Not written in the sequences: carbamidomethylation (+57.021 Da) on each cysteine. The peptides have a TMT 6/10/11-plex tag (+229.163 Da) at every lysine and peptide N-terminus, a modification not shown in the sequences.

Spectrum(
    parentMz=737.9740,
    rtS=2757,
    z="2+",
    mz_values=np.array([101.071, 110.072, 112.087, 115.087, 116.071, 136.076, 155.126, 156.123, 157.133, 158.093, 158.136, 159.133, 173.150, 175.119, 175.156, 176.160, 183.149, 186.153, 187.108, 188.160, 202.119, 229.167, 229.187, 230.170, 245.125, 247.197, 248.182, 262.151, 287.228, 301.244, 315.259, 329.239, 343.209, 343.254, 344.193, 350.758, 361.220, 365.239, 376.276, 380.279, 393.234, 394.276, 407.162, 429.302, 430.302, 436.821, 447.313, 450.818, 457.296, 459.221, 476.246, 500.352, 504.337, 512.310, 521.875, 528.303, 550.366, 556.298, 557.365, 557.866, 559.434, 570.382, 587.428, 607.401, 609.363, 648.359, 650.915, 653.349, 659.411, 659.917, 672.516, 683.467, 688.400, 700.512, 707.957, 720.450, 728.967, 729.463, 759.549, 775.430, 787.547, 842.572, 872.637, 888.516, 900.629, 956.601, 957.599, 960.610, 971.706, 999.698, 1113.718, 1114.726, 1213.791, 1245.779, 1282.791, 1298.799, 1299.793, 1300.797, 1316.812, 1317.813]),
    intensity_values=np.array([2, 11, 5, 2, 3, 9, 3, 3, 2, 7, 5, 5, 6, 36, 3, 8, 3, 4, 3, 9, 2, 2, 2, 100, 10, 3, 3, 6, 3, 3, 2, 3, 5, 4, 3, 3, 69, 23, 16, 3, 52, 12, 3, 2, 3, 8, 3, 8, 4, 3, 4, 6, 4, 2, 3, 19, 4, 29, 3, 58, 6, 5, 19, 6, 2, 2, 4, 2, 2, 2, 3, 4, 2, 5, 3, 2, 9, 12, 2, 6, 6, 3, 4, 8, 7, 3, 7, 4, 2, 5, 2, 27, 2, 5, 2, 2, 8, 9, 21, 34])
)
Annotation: y1 +R (175.119), y2 +S (262.151), y3 +V (361.220), y4 +D (476.246), y6 +LV (688.400), y7 +S (775.430), y8 +L (888.516), b1 +K (587.428), b2 +L (700.512), b3 +S (787.547), b4 +L (900.629), b4(2+) (450.818), b5 +V (999.698), b5(2+) (500.352), b6 +D (1114.726), b6(2+) (557.866), b7 +V (1213.791), b7(2+) (607.401), b8(2+) +S (650.915), y1-NH3 (158.093), y2-NH3 (245.125), y3-H2O (343.209), y3-NH3 (344.193), y4-NH3 (459.221), a1 (559.434), a2 (672.516), a3 (759.549), a4 (872.637), a5 (971.706), prec-H2O(2+) (728.967), prec-NH3(2+) (729.463), Imm-R-NH3 (112.087), whole tag (230.170)
Best hit: KLSLVDVSR, probability 0.99
Chemical formula: C60[13C]8H121N15[15N]2O18 | Monoisotopic mass: 1473.9285 Da | Precursor error: +3.4 ppm | Intensity explained: 52% | Cleavages seen: 8 of 8 | Taxon: Mus musculus | Order not shown by the fragments: none

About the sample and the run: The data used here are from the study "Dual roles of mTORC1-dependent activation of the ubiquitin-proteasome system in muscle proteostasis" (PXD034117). Source species: Mus musculus. Gastrocnemius or tibialis anterior lysed in SDC, trypsin digested, TMT 10-plex labeled, high-pH fractionated into 12 fractions; nanoLC (EASY-nLC 1000, C18, 90 min gradient) on Q Exactive HF, HCD. Conditions of this sample: material: skeletal muscle. Enzyme used for proteolysis: trypsin. Mass spectrometer used: Q Exactive HF.